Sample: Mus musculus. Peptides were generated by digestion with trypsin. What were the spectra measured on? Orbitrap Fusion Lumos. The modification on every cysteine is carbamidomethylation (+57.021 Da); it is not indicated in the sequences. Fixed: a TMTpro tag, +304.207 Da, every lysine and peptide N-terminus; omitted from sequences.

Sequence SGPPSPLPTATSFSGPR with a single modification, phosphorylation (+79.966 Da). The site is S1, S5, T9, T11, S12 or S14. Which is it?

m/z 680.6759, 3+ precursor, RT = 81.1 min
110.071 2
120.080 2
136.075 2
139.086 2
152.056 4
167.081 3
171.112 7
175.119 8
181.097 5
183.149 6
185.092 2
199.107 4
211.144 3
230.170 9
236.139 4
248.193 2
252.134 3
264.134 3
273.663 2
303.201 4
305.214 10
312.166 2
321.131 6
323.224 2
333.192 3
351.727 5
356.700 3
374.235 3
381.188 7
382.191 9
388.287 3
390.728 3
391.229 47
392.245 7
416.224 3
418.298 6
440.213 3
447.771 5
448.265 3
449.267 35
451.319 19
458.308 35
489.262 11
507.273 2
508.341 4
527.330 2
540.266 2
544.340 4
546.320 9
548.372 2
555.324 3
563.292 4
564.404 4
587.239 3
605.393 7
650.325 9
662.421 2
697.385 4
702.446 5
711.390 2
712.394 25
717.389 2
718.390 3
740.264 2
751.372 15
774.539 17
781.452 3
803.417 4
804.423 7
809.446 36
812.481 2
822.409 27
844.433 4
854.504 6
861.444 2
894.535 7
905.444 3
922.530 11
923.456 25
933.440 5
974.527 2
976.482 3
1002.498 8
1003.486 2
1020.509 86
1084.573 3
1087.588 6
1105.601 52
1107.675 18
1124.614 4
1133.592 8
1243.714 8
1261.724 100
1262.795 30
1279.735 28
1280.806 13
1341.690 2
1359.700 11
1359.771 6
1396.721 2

The modification is placed on S5, which gives SGPPS[Phospho]PLPTATSFSGPR. Localization to S5 is in line with b1 at 392.245, b2 at 449.267 and b3 at 546.320; localization to S1 is not. Agreement with y9 at 923.456, b7 at 1020.509 and y11 at 1133.592 is found for S5 but not for T9. Checked against y8 at 822.409, y9 at 923.456 and b7 at 1020.509: S5 fits, no fit for T11.

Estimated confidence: high
Fragment assignments: imm. F 120.08, y1 175.12, int. GPP 252.13, whole tag 305.21, y3-NH3 312.17, b1 392.25, y4 416.22, b2 449.27, b3 546.32, y5 563.29, y6 650.33, b5-H3PO4 712.39, y7 751.37, b6-H3PO4 809.45, y8 822.41, y9-H2O 905.44, b7-H3PO4 922.53, y9 923.46, b7-H2O 1002.50, y10-NH3 1003.49, b7 1020.51, y11 1133.59, y14-H3PO4 1396.72